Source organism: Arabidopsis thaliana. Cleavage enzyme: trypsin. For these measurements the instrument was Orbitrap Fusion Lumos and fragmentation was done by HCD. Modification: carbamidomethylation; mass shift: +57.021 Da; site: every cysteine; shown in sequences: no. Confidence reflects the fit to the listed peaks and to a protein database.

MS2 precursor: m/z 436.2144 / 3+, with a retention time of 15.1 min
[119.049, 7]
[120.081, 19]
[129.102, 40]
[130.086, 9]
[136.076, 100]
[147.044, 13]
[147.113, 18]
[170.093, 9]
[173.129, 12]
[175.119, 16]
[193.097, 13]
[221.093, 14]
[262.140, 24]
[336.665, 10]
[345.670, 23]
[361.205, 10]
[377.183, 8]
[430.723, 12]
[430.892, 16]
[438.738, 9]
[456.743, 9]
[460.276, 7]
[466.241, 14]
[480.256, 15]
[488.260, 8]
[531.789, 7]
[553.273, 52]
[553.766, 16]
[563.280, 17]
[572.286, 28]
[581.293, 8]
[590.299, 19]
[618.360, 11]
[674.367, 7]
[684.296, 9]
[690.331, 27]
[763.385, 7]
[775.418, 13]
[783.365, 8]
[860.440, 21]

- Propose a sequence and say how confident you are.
  YGSSHTVDVVDK 0.99

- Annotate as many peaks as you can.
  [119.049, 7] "none"
[120.081, 19] "none"
[129.102, 40] "y1-H2O"
[130.086, 9] "y1-NH3"
[136.076, 100] "immonium Y"
[147.044, 13] "none"
[147.113, 18] "y1"
[170.093, 9] "none"
[173.129, 12] "none"
[175.119, 16] "none"
[193.097, 13] "a2"
[221.093, 14] "b2"
[262.140, 24] "y2"
[336.665, 10] "none"
[345.670, 23] "none"
[361.205, 10] "y3"
[377.183, 8] "none"
[430.723, 12] "none"
[430.892, 16] "none"
[438.738, 9] "none"
[456.743, 9] "y8++"
[460.276, 7] "y4"
[466.241, 14] "none"
[480.256, 15] "none"
[488.260, 8] "none"
[531.789, 7] "none"
[553.273, 52] "none"
[553.766, 16] "none"
[563.280, 17] "y11-H2O++"
[572.286, 28] "y11++"
[581.293, 8] "none"
[590.299, 19] "none"
[618.360, 11] "none"
[674.367, 7] "y6"
[684.296, 9] "none"
[690.331, 27] "none"
[763.385, 7] "none"
[775.418, 13] "y7"
[783.365, 8] "none"
[860.440, 21] "none"
Further peaks fit a co-eluting peptide: KGYVGIHSSGFR, charge 3, m/z 436.57; its peaks: y1 175.119, y4 466.241, y5 553.273, b6 618.360, y6 690.331, y8 860.440